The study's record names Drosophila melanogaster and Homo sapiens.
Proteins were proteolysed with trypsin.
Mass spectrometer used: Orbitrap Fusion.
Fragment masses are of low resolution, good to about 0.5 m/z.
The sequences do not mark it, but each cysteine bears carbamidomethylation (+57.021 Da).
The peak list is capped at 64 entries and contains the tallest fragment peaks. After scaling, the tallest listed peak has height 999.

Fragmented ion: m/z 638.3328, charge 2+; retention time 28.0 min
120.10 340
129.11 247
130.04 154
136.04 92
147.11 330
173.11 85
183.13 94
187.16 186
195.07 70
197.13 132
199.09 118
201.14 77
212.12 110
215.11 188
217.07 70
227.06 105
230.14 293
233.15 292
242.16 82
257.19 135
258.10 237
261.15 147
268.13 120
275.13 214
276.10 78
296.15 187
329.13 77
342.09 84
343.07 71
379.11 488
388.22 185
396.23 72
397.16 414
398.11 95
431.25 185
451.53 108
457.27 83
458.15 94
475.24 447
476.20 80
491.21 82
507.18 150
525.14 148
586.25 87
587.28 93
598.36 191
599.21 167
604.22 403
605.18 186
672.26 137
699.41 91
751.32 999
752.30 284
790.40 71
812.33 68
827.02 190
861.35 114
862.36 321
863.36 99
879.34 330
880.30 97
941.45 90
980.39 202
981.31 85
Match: (pyro)-QALTQFESLQK (very high, 99%)
Modified residues: cyclisation to pyroglutamate on the N-terminus
Molecular formula: C57H90N14O19
Monoisotopic mass: 1274.6507 Da
Precursor mass error: +0.3 ppm
Cleavages seen: 9 of 10
Organism: Drosophila melanogaster
Order taken from the database: Q1-A2
Labelled peaks: immonium F at 120.10 | y1 at 147.11 | b2 at 183.13 | y2-H2O at 257.19 | y2-NH3 at 258.10 | a3 at 268.13 | y2 at 275.13 | b3 at 296.15 | b4-H2O at 379.11 | y3 at 388.22 | b4 at 397.16 | b4 13C at 398.11 | y4-H2O at 457.27 | y4 at 475.24 | y4 13C at 476.20 | b5-H2O at 507.18 | b5 at 525.14 | y5-H2O at 586.25 | y5-NH3 at 587.28 | y5 at 604.22 | y5 13C at 605.18 | b6 at 672.26 | y6 at 751.32 | y6 13C at 752.30 | y7-NH3 at 862.36 | y7-NH3 13C at 863.36 | y7 at 879.34 | y7 13C at 880.30 | y8 at 980.39 | y8 13C at 981.31